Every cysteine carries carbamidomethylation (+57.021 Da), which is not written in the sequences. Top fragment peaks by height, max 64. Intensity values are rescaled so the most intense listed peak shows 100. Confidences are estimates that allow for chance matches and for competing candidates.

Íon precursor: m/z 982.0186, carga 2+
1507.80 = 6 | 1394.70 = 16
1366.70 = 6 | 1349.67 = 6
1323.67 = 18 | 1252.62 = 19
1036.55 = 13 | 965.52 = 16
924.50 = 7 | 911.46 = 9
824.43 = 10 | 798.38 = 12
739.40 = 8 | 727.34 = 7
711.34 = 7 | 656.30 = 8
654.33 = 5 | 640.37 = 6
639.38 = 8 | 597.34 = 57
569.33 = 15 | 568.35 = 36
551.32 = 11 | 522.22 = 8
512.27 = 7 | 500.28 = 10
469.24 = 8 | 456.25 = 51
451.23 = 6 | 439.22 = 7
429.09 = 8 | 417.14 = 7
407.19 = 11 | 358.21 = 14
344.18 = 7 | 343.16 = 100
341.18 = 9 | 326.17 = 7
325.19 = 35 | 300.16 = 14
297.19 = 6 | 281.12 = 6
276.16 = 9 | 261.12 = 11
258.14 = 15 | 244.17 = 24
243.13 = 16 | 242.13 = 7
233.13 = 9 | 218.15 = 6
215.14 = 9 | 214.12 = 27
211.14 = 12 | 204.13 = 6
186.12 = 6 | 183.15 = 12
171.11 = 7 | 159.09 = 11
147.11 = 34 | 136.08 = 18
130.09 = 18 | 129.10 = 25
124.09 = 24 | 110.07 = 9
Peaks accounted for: 343.16 = b3+, 597.34 = y6+, 456.25 = b4+, 147.11 = y1+, 214.12 = b2+, 129.10 = y1-H2O+, 1252.62 = y12+, 130.09 = y1-NH3+, 1323.67 = y13+, 243.13 = internal LE, 1394.70 = y14+, 965.52 = y9+, 569.33 = b5+, 1036.55 = y10+, 551.32 = b5-H2O+, 500.28 = y5+, 215.14 = internal LE-CO, 451.23 = internal PPGQA, 640.37 = b6+, 1366.70 = b13+, 186.12 = a2+, 1349.67 = b13-NH3+, 1507.80 = y15+, 218.15 = y2+
Call: (carb)-GLELLAASEAPRDPPGQAK
Confidence: 99%
Molecular formula: C84H139N25O29 | Calculated mass: 1962.0171 Da | Mass error: +2.8 ppm | Explained intensity: 53% | Backbone bonds with an ion: 12 of 18 | From protein: Active regulator of SIRT1 (RPS19BP1, Q86WX3) | Protein positions: 9-27 | Protein's organism: Homo sapiens | Measured neutral mass: 1962.023 Da | Stretches of unproven order: G1-L2, S8-E9, P11-D13, P15-Q17

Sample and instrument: Sample from Homo sapiens. Digestion was done with trypsin. The experiment used HCD for fragmentation.